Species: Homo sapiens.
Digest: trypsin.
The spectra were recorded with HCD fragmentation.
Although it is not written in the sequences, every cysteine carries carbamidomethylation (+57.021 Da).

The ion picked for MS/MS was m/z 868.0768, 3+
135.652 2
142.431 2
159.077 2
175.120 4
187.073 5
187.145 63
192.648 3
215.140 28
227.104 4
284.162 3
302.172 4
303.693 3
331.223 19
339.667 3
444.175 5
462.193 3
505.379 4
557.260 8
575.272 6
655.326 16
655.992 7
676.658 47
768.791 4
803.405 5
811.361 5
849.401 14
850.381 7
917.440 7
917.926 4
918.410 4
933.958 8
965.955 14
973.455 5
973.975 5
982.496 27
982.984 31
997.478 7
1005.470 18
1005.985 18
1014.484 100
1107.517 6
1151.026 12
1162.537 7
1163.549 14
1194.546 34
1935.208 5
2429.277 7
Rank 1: TLSSGEPPGTLTSAM(+15.99)THDEDLDRR (90%)
Modifications: oxidation on M15 | Formula: C105H172N32O43S | Calculated monoisotopic mass: 2601.1977 Da | Explained intensity: 60% | Bonds covered: 9 of 23 | From protein: Coiled-coil domain-containing protein 93 (CCDC93, Q567U6) | Position in protein: 433-456 | Taxon: Homo sapiens | Observed mass: 2601.209 Da
Assignments: internal GT (159.077) | y_1 (175.120) | internal GE (187.073) | a_2 (187.145) | b_2 (215.140) | internal EP (227.104) | b_3-H2O (284.162) | b_3 (302.172) | y_2 (331.223) | b_6-H2O (557.260) | b_6 (575.272) | y_6 (803.405) | y_16^2+ (917.440) | y_17-CH4SO^2+ (933.958) | y_17^2+ (965.955) | y_18-H2O^2+ (1005.470) | y_18-NH3^2+ (1005.985) | y_18^2+ (1014.484) | y_20^2+ (1107.517) | y_21^2+ (1151.026) | y_22^2+ (1194.546)